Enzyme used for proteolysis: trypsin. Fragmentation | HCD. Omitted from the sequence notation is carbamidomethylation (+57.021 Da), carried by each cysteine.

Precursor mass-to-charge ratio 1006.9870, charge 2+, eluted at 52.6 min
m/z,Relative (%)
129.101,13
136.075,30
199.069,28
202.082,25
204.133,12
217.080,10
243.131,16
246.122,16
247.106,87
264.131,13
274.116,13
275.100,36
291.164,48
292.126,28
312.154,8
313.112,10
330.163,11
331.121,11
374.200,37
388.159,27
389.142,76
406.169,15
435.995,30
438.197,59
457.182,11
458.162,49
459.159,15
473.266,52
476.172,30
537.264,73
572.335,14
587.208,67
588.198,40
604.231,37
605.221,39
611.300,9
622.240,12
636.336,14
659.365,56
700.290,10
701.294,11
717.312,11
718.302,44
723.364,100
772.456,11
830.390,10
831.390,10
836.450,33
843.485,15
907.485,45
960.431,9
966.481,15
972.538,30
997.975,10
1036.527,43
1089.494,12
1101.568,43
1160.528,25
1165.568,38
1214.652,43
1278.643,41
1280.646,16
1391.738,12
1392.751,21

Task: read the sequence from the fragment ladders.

The precursor sits at m/z 1006.9870 with charge 2+, so the neutral mass is 2011.959 Da.

y series, C-terminal residue first, counted from water plus a proton (19.018):
y2 204.133: +185.115 = perhaps G + K (order unknown)
y3 291.164: +87.031 = S
y4 438.197: +147.033 = M(+15.99)
y5 537.264: +99.067 = V
y6 636.336: +99.072 = V
y7 723.364: +87.028 = S
y8 836.450: +113.086 = L/I
y9 907.485: +71.035 = A
y10 1036.527: +129.042 = E
y11 1165.568: +129.041 = E
y12 1278.643: +113.075 = L/I
y13 1391.738: +113.095 = L/I
Delta (MH+ - last y): 621.23 = a gap, left open

In the b series, reading runs from the N-terminus and begins at a proton (1.007):
b2 292.126: +291.119 = perhaps Q + Y (order unknown)
b3 406.169: +114.043 = N
b5 622.240: +216.071 = perhaps D + T, or E + S (order unknown)

So far the sequence reads [291.119 Da]N[216.071 Da]LLEEALSVVM(+15.99)S[185.115 Da], with masses in place of the unread parts. Each L may be isoleucine.

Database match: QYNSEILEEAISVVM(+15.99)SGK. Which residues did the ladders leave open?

QY accounts for the 291.119 gap (calc. 291.122).
SE accounts for the 216.071 gap (calc. 216.075).
GK accounts for the 185.115 gap (calc. 185.116).
Peptide mass: 2011.977 Da (calculated).

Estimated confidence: very strong
Assigned peaks: y1-H2O = 129.10 | immonium Y = 136.08 | internal SE-H2O = 199.07 | internal NS = 202.08 | y2 = 204.13 | internal SE = 217.08 | internal EI = 243.13 | a2 = 264.13 | b2-H2O = 274.12 | b2-NH3 = 275.10 | y3 = 291.16 | b2 = 292.13 | internal SEI-H2O = 312.15 | internal NSE-H2O = 313.11 | internal SEI = 330.16 | internal NSE = 331.12 | y4-CH4SO = 374.20 | b3-H2O = 388.16 | b3-NH3 = 389.14 | b3 = 406.17 | y4 = 438.20 | y5-CH4SO = 473.27 | b4-NH3 = 476.17 | y5 = 537.26 | y6-CH4SO = 572.34 | b5-H2O = 604.23 | b5-NH3 = 605.22 | b5 = 622.24 | y6 = 636.34 | y7-CH4SO = 659.37 | b6-H2O = 717.31 | b6-NH3 = 718.30 | y7 = 723.36 | y8-CH4SO = 772.46 | b7-H2O = 830.39 | b7-NH3 = 831.39 | y8 = 836.45 | y9-CH4SO = 843.49 | y9 = 907.49 | b8-NH3 = 960.43 | parent-H2O 2+ = 997.98 | y10 = 1036.53 | y11-CH4SO = 1101.57 | y11 = 1165.57 | y12-CH4SO = 1214.65 | y12 = 1278.64 | y13 = 1391.74